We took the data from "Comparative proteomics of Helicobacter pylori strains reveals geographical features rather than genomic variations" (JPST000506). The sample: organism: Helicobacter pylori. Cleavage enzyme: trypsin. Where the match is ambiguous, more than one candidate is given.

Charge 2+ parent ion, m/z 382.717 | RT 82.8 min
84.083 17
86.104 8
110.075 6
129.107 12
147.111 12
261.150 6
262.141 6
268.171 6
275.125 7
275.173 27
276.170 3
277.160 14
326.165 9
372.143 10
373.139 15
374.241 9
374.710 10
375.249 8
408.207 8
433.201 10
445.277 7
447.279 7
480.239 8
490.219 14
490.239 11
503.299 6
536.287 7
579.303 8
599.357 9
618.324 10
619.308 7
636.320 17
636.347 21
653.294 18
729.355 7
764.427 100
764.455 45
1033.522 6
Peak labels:
147.111	y1 +K
262.141	y2 +D
480.239	y4 +FA
579.303	y5 +V
636.347	y6 +G
503.299	b5
618.324	b6 +D
619.308	y6-NH3
764.427	prec
Matches:
1) KGVFADK	good, 95%
Modifications: none
Elemental formula: C35H57N9O10
Bonds covered: 5 of 6
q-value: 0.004
Organism: Helicobacter pylori
Observed mass: 763.419 Da
Order not shown by the fragments: F4-A5